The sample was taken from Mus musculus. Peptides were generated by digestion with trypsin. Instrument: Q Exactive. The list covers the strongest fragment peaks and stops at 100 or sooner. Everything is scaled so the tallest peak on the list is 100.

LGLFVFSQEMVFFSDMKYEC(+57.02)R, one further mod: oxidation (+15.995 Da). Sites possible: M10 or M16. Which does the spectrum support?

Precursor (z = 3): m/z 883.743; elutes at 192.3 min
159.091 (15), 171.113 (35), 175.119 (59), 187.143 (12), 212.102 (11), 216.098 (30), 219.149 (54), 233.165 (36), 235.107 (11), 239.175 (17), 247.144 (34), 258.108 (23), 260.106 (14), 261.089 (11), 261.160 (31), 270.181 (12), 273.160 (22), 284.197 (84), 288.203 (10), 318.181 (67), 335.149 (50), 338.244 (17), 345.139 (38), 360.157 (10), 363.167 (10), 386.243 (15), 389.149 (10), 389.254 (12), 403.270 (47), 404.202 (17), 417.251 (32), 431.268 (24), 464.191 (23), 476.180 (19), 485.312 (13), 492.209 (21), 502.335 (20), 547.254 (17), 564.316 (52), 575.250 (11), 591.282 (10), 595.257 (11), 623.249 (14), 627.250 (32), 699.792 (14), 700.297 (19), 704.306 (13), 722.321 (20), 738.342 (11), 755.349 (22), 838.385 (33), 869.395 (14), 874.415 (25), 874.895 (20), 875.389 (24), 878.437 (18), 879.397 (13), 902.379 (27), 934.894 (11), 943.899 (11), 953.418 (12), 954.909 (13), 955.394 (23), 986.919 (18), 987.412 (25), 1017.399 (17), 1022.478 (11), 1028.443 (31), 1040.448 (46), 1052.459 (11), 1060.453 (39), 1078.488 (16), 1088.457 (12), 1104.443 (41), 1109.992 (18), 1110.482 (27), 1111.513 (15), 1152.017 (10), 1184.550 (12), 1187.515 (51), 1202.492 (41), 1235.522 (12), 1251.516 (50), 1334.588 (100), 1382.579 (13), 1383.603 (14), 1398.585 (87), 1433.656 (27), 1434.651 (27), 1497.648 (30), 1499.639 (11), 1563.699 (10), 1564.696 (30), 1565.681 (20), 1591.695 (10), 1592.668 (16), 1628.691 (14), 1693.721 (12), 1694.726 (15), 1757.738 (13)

The modification is located at M16, i.e. LGLFVFSQEMVFFSDM(+15.99)KYEC(+57.02)R. The signal assigned to y8 at 1104.443, y9 at 1251.516 and y10 at 1398.585 is compatible with M16 and not with M10.

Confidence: 99%
Peak annotations: [(175.119, "y1"), (335.149, "y2"), (464.191, "y3"), (627.250, "y4"), (755.349, "y5"), (902.379, "y6"), (1017.399, "y7"), (1104.443, "y8"), (1251.516, "y9"), (1398.585, "y10"), (699.792, "y10(2+)"), (1497.648, "y11"), (1628.691, "y12"), (1757.738, "y13"), (986.919, "y15(2+)"), (1060.453, "y16(2+)"), (1109.992, "y17(2+)"), (171.113, "b2"), (284.197, "b3"), (431.268, "b4"), (838.385, "y6-CH4SO"), (953.418, "y7-CH4SO"), (1040.448, "y8-CH4SO"), (1187.515, "y9-CH4SO"), (1334.588, "y10-CH4SO"), (1433.656, "y11-CH4SO"), (1564.696, "y12-CH4SO"), (934.894, "y14-NH3(2+)"), (403.270, "a4"), (318.181, "int GLF"), (345.139, "int SQE"), (360.157, "int EMV"), (363.167, "int FSQ"), (389.149, "int QEM"), (417.251, "int GLFV"), (476.180, "int SQEM"), (492.209, "int FSQE"), (700.297, "y10(2+) isotope"), (1434.651, "y11-CH4SO isotope")]